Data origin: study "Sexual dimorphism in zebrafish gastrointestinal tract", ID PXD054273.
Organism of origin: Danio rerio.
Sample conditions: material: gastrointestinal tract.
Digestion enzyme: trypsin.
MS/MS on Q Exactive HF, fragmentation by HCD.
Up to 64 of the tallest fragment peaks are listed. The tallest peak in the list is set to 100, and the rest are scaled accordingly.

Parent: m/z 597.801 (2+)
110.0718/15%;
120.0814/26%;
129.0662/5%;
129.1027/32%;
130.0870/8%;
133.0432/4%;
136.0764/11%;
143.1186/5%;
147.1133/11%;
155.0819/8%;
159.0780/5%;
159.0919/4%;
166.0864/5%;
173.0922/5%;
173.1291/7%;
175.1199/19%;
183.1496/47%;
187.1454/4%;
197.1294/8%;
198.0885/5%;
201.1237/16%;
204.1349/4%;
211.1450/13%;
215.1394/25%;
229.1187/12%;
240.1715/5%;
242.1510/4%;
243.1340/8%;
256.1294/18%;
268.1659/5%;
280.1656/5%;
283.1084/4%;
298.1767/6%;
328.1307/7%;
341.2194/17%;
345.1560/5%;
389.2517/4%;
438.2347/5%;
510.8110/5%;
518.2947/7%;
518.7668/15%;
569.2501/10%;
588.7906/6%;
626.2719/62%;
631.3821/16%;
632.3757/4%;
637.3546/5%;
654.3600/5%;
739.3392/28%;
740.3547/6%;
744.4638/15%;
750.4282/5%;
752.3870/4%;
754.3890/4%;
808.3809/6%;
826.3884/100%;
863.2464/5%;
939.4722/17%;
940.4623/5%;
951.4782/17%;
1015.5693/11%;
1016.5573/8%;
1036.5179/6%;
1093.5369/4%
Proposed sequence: TGPISIGSFC(cam)R
Probability: 99%
Modified residues: carbamidomethylation on C10
Bonds covered: 7 of 10
Protein match: CUB domain containing protein 1b (cdcp1b, A0A2R8PY98)
Taxon: Danio rerio
Observed mass: 1193.587 Da
Order taken from the database: S5-I6, S8-C10
Fragment assignments: 175.1199 y1+ +R, 569.2501 y4+ +SFC(cam), 626.2719 y5+ +G, 826.3884 y7+ +SI, 939.4722 y8+ +I, 1036.5179 y9+ +P, 518.7668 y9++, 1093.5369 y10+ +G, 159.0780 b2+ +TG, 256.1294 b3+ +P, 808.3809 y7-H2O+, 438.2347 b5-H2O+, 588.7906 parent-H2O++, 268.1659 int. GPI, 280.1656 int. PIS-H2O, 298.1767 int. PIS, 120.0814 imm F, 133.0432 imm C(cam)